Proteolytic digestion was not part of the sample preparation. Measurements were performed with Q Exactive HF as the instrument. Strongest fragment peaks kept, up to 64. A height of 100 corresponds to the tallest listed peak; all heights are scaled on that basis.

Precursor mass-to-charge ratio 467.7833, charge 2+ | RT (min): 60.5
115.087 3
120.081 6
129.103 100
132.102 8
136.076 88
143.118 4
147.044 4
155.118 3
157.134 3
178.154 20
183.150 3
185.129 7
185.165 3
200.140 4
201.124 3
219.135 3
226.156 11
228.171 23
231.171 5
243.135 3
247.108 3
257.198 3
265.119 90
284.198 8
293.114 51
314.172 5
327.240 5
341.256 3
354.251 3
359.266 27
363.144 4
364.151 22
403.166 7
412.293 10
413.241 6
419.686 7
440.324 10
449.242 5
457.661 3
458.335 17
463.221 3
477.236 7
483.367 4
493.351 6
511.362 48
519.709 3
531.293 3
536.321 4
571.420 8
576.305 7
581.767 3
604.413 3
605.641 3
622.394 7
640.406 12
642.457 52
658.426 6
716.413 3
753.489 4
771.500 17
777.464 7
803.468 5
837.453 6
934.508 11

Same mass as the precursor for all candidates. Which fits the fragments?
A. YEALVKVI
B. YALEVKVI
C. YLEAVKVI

A. b and y ions with a match: 12 for A, 8 for B and 9 for C.

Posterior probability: 0.99
Assigned peaks: 132.10 y1, 231.17 y2, 359.27 y3, 458.34 y4, 571.42 y5, 642.46 y6, 771.50 y7, 293.11 b2, 364.15 b3, 477.24 b4, 576.31 b5, 803.47 b7, 341.26 y3-H2O, 440.32 y4-H2O, 753.49 y7-H2O, 265.12 a2, 449.24 a4, 157.13 AL-CO internal, 185.13 AL internal, 228.17 VK internal, 284.20 ALV internal, 314.17 EAL internal, 327.24 VKV internal, 412.29 ALVK internal, 413.24 EALV internal, 136.08 Y immonium